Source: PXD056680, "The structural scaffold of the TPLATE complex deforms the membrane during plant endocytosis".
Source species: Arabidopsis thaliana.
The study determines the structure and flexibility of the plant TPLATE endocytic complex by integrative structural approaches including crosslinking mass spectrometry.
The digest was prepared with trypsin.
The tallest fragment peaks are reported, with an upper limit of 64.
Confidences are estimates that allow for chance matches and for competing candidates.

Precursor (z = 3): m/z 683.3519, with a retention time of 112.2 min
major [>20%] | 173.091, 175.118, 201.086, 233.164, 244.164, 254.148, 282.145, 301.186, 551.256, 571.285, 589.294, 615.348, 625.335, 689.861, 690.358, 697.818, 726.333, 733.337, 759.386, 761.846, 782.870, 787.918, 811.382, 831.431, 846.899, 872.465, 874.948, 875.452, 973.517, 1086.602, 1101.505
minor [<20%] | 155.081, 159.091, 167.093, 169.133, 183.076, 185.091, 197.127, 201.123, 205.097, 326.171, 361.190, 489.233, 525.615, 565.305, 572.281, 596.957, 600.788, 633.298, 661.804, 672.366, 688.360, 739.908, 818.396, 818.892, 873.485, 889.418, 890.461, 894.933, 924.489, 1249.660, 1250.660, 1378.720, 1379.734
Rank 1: EAVSSPVEYLTLH[+57.0215]YQVR
ID confidence: strong, 90%
Elemental formula: C92H142N24O29
Calculated mass: 2047.0375 Da
Error: -1.7 ppm
Matched intensity: 43%
Protein: Regulator of nonsense transcripts 1 homolog (UPF1, Q9FJR0)
Precursor neutral mass: 2047.034 Da
Matched peaks: {"173.091": "a(2)", "175.118": "y(1)", "183.076": "b(2)-18", "201.086": "b(2)", "282.145": "b(3)-18", "326.171": "internal-PVE", "489.233": "internal-PVEY", "565.305": "y(4)", "572.281": "internal-TLH[+57.0215]Y", "625.335": "y(9)^2", "689.861": "y(10)^2", "690.358": "y(10)^2 iso1", "759.386": "y(5)", "787.918": "y(12)^2", "831.431": "y(13)^2", "872.465": "y(6)", "874.948": "y(14)^2", "875.452": "y(14)^2 iso1", "924.489": "y(15)^2", "973.517": "y(7)", "1086.602": "y(8)", "1249.660": "y(9)", "1250.660": "y(9) iso1", "1378.720": "y(10)", "1379.734": "y(10) iso1"}